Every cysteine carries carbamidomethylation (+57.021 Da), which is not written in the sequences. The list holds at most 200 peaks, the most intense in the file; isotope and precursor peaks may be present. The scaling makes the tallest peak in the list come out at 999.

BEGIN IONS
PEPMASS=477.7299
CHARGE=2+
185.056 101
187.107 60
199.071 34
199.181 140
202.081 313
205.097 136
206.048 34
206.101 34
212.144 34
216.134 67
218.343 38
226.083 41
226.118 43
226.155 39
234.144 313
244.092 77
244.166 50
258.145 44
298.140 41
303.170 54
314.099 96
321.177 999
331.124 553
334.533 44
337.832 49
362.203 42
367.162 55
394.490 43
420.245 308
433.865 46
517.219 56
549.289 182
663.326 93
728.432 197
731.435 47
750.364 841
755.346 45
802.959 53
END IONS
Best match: GFSNEVSSK (0.99)
Elemental formula: C40H63N11O16; Precursor mass error: -0.2 ppm; Share of listed intensity explained: 75%; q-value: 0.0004; Protein: Nuclear speckle splicing regulatory protein 1 (NSRP1, Q9H0G5); Neutral mass: 953.445 Da; Order not fixed by the main ion series: G1-F2, S8-K9
Fragment matches:
ion	m/z
internal VS	187.107
internal SN	202.081
b2	205.097
b2 M+1	206.101
y2-H2O	216.134
internal NE-H2O	226.083
y2	234.144
internal NE	244.092
y3-H2O	303.170
y3	321.177
internal SNE	331.124
y4	420.245
y5	549.289
y6	663.326
y7	750.364

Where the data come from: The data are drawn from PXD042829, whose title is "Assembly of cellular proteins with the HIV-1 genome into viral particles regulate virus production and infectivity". Organism(s): Homo sapiens. Sample details: strain: SupT1; material: Flag immunoprecipitate from cell lysate. Digest: trypsin. Analysis was carried out on Q Exactive. Multiply charged fragments may be listed at their singly charged m/z, since the data were charge-deconvoluted.